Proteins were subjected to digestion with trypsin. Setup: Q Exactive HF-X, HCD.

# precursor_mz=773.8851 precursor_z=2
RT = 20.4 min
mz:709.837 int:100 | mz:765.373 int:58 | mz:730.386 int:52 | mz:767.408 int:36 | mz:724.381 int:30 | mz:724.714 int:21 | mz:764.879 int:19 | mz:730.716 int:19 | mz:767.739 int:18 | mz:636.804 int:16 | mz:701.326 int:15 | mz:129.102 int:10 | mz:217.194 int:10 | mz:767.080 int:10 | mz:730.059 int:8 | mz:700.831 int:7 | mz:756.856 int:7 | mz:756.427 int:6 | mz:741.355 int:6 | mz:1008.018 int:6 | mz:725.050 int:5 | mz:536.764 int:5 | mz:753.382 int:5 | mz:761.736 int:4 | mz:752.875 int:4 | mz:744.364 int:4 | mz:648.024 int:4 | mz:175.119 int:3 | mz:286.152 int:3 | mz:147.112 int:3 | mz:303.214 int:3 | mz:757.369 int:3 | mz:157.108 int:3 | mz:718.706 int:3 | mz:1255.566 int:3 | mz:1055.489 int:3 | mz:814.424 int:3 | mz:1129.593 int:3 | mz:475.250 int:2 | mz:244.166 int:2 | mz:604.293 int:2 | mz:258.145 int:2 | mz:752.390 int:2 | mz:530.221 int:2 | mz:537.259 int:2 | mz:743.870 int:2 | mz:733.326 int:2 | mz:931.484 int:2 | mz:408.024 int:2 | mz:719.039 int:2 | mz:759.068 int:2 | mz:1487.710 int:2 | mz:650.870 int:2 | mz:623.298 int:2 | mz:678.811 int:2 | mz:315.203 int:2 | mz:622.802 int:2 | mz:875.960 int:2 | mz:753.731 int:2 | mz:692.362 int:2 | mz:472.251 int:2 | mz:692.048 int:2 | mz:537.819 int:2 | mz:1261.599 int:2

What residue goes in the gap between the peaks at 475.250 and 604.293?
The observed gap, 129.043, agrees with the residue mass of glutamate (E), 129.043.

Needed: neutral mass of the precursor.
With 1.00728 as the proton mass, (m/z − 1.00728) × 2 = 1545.756 Da.

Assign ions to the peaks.
147.112 = y1 | 475.250 = y4 | 604.293 = y5 | 733.326 = y6 | 1261.599 = y10 | 286.152 = b2 | 814.424 = b6 | 472.251 = b7++ | 536.764 = b8++ | 636.804 = b10++ | 700.831 = b11++ | 129.102 = y1-H2O | 258.145 = y2-NH3 | 622.802 = y10-NH3++ | 1055.489 = b8-NH3 | 1255.566 = b10-NH3 | 764.879 = precursor-H2O++ | 765.373 = precursor-NH3++ | 623.298 = y10-NH3++ isotope

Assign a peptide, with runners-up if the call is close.
REQLMREEAEQK [0.99]

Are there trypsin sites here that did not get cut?
The missed-cleavage count is 2, with no cut after R1 and R6.

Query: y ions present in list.
y1, y4, y5, y6 and y10.

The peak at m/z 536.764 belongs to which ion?
mz=536.764; ion=b8++; description=the first 8 residues (REQLMREE), charge 2+